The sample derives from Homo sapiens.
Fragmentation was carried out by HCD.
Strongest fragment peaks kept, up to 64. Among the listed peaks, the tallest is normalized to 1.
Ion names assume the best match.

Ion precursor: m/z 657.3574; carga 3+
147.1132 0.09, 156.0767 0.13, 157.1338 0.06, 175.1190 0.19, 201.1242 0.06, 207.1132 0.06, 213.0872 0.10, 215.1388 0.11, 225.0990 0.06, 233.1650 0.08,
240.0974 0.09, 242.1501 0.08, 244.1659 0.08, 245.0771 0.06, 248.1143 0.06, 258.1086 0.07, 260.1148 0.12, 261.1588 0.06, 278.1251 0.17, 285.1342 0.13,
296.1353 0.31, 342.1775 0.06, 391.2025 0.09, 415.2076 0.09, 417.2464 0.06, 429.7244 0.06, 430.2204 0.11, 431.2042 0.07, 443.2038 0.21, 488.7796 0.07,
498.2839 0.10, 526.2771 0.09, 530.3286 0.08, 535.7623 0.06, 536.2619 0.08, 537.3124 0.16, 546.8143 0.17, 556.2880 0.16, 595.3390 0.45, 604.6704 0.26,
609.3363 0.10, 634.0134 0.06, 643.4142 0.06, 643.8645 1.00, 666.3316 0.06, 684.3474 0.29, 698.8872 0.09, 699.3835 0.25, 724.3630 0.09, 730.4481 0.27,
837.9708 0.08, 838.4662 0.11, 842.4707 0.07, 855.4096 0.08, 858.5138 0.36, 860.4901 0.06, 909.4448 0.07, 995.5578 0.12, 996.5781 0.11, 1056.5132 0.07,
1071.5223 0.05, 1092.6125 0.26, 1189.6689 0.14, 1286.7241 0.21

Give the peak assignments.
[(175.1190, "y1"), (417.2464, "y3"), (530.3286, "y4"), (643.4142, "y5"), (730.4481, "y6"), (995.5578, "y8"), (498.2839, "y8²⁺"), (1092.6125, "y9"), (546.8143, "y9²⁺"), (1189.6689, "y10"), (595.3390, "y10²⁺"), (1286.7241, "y11"), (643.8645, "y11²⁺"), (837.9708, "y14²⁺"), (604.6704, "y15³⁺"), (296.1353, "b3"), (443.2038, "b4"), (556.2880, "b5"), (684.3474, "b6"), (391.2025, "b7²⁺"), (698.8872, "y12-H2O²⁺"), (699.3835, "y12-NH3²⁺"), (278.1251, "b3-H2O"), (666.3316, "b6-H2O"), (415.2076, "a4"), (201.1242, "internal SI"), (225.0990, "internal SH"), (233.1650, "internal FL-CO"), (242.1501, "internal LQ"), (261.1588, "internal FL"), (285.1342, "internal HF"), (526.2771, "internal HFLQ"), (838.4662, "y14²⁺ 13C")]

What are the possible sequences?
ASHFLQPPPHQSIIIER, firm, 99%